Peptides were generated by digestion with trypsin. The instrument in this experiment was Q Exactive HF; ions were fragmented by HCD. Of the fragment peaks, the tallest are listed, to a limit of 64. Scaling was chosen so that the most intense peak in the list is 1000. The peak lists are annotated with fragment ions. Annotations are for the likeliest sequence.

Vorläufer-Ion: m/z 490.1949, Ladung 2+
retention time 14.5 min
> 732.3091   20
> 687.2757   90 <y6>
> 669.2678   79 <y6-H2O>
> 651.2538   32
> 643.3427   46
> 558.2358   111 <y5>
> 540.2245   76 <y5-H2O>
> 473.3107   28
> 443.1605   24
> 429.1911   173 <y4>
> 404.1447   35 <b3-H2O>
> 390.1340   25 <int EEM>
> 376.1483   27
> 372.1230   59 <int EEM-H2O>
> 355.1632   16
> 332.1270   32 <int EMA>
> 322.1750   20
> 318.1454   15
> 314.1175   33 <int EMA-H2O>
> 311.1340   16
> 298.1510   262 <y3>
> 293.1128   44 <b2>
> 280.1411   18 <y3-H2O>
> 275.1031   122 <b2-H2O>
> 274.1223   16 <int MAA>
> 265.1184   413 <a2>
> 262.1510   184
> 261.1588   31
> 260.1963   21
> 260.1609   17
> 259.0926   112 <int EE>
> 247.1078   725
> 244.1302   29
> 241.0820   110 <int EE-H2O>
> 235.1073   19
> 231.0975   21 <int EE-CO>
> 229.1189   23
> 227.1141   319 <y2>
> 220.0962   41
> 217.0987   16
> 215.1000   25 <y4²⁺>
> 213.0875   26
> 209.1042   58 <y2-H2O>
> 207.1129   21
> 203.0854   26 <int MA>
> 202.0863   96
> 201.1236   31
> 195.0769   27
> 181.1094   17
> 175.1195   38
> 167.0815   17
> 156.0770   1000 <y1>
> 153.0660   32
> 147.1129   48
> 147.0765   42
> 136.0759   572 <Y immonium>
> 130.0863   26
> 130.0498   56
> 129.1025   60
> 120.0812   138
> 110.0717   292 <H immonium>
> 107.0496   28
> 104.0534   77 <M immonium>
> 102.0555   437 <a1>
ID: EYEEMAAH, probability 0.99
Mods: none
Monoisotopic mass: 978.3753 Da
Matched intensity: 69%
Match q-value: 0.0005
Observed mass: 978.375 Da
Specificity: one end was not made by the enzyme